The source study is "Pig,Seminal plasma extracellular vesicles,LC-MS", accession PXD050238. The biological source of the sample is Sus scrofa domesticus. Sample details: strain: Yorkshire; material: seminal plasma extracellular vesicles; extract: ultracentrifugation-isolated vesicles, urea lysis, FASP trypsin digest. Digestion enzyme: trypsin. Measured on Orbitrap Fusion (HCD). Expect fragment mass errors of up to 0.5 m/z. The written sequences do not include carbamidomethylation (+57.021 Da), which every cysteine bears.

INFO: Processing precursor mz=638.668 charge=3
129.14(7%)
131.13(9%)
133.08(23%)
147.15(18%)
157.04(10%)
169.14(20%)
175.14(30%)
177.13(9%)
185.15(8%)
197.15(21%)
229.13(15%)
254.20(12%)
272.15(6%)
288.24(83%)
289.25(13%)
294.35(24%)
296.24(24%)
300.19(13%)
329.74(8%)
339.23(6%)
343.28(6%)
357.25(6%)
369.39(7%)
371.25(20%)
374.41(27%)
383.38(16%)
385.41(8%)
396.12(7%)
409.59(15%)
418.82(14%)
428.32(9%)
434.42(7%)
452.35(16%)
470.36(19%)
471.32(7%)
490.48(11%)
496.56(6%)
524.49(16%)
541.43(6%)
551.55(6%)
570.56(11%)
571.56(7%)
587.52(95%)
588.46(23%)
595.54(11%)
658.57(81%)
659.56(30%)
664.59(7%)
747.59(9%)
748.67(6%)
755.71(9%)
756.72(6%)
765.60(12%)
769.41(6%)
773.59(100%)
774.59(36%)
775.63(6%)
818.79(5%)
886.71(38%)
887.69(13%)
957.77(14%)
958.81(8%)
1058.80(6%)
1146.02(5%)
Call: SSPVVIDASTAIDAPSN(+0.98)LR
Match probability: 0.98
Other contenders: none
Calculated monoisotopic mass: 1912.9742 Da; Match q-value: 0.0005
Assignments: a2 = 147.15 | b2 or y1 = 175.14 | b3-H2O = 254.20 | b3 = 272.15 | y2 = 288.24 | y5^2 = 294.35 | b4 = 371.25 | b5-H2O = 452.35 | b5 = 470.36 | b5 isotope = 471.32 | y4 = 490.48 | y5-NH3 = 570.56 | y5 = 587.52 | y5 isotope = 588.46 | y6 = 658.57 | y6 isotope = 659.56 | b14^2 = 664.59 | b16-H2O^2 = 747.59 | b8 = 769.41 | y7 = 773.59 | y7 isotope = 774.59 | y8 = 886.71 | y8 isotope = 887.69 | y9 or b10 = 957.77 | y10 = 1058.80